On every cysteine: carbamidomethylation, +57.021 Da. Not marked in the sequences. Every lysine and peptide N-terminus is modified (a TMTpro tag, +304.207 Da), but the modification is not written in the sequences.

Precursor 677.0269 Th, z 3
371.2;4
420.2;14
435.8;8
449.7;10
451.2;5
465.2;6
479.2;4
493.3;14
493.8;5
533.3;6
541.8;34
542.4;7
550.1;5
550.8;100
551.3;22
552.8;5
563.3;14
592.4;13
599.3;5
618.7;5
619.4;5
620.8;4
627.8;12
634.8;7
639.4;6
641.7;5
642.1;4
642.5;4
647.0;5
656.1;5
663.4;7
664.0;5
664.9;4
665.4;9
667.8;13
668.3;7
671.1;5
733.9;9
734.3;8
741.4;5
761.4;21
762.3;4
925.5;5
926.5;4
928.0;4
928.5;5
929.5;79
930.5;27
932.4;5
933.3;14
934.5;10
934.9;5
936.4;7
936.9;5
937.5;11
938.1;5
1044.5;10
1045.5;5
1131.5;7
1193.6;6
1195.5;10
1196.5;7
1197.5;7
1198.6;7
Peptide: VELN[Deamidated]HSDPGVLPAGYR (probable)
Modifications: deamidation on N4
Backbone bonds with an ion: 9 of 15
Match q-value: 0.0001
Annotation: 550.8 [b7^2] | 929.5 [y9] | 541.8 [b7-H2O^2] | 930.5 [y9 13C] | 761.4 [b4] | 563.3 [y5] | 493.3 [b6^2] | 627.8 [b9^2] | 1044.5 [y10] | 449.7 [b5^2] | 733.9 [b11^2] | 1197.5 [b8] | 1131.5 [y11] | 533.3 [b2] | 599.3 [b8^2] | 1045.5 [y10 13C] | 762.3 [b4 13C] | 928.0 [b15^2]

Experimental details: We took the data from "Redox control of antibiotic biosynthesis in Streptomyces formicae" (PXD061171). In terms of species, the sample is from Streptomyces formicae. The sample: material: whole-cell biomass; medium: SFM agar; time: 5 days growth. Digestion protease: trypsin. Measured on Orbitrap Eclipse (CID). The fragment scans are low resolution (about ±0.5 m/z).